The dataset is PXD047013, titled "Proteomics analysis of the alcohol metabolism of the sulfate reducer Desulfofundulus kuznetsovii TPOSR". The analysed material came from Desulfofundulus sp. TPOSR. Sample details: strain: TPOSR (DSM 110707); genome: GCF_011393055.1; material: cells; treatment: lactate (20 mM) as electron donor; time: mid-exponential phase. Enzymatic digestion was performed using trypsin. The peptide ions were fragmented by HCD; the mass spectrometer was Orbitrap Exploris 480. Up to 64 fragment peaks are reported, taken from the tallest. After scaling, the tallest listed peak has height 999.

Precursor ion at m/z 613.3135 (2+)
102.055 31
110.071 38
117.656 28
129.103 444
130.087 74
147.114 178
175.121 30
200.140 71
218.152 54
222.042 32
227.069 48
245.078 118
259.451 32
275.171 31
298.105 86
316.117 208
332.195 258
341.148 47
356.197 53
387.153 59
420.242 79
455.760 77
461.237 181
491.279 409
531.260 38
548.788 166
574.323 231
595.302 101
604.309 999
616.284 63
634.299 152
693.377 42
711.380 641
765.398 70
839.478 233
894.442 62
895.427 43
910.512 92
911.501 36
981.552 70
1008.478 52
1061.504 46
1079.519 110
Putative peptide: EDAAKHLEGGAK
Reliability: firm
Alternatives: n/a
PTMs: none | Molecular formula: C51H84N16O19 | Calculated mass: 1224.6099 Da | Mass error: +2.1 ppm | Intensity explained: 93% | Protein match: Glyceraldehyde-3-phosphate dehydrogenase (SAMN02745219_00963, A0A1M6DLS5) | Location: 104-115 | Neutral mass: 1224.612 Da | Order not shown by the fragments: none
Labelled peaks:
147.114,y1
218.152,y2
275.171,y3
332.195,y4
461.237,y5
574.323,y6
711.380,y7
356.197,y7++
839.478,y8
420.242,y8++
910.512,y9
455.760,y9++
981.552,y10
491.279,y10++
548.788,y11++
245.078,b2
316.117,b3
387.153,b4
765.398,b7
894.442,b8
1008.478,b10
1079.519,b11
129.103,y1-H2O
130.087,y1-NH3
200.140,y2-H2O
693.377,y7-H2O
227.069,b2-H2O
298.105,b3-H2O
634.299,b6-H2O
1061.504,b11-H2O
531.260,b11-H2O++
102.055,a1
604.309,precursor-H2O++
110.071,imm. H